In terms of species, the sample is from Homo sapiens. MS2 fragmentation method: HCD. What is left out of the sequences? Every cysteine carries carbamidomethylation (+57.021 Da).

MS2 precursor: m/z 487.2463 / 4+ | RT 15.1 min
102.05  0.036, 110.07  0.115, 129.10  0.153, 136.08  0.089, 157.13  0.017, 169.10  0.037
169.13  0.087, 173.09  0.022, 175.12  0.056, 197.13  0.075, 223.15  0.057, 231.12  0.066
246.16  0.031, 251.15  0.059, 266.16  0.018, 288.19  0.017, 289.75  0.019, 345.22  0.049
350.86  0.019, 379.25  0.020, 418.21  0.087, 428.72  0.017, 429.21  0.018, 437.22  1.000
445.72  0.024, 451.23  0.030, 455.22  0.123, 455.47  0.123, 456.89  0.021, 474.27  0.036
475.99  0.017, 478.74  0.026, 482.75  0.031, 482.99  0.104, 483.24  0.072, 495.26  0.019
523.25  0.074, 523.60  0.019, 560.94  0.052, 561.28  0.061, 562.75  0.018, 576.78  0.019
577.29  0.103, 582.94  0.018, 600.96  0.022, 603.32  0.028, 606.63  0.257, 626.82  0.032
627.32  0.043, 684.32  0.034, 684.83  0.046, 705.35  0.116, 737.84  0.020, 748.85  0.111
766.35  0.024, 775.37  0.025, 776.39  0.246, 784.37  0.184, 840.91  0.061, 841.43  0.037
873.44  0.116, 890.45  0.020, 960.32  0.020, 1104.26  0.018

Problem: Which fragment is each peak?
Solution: y1 +R (175.12), y2 +A (246.16), y3 +V (345.22), y4 +E (474.27), y8 3+ (350.86), y10 2+ +SD (626.82), y10 3+ (418.21), y11 2+ +D (684.32), y12 2+ +E (748.85), y13 2+ +A (784.37), y13 3+ (523.25), y14 2+ +I (840.91), y14 3+ (560.94), y15 3+ +H (606.63), y15 4+ (455.22), b2 +KH (266.16), b3 +I (379.25), y13-H2O 2+ (775.37), precursor-H2O 4+ (482.75), precursor-NH3 4+ (482.99), immonium E (102.05), immonium H (110.07), immonium Y (136.08), y15 4+ 13C (455.47), precursor-NH3 4+ 13C (483.24), y14 3+ 13C (561.28), y10 2+ 13C (627.32), y11 2+ 13C (684.83)

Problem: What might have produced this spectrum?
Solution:
#1 KHIAEDSDRKYEEVAR (prob. 99%)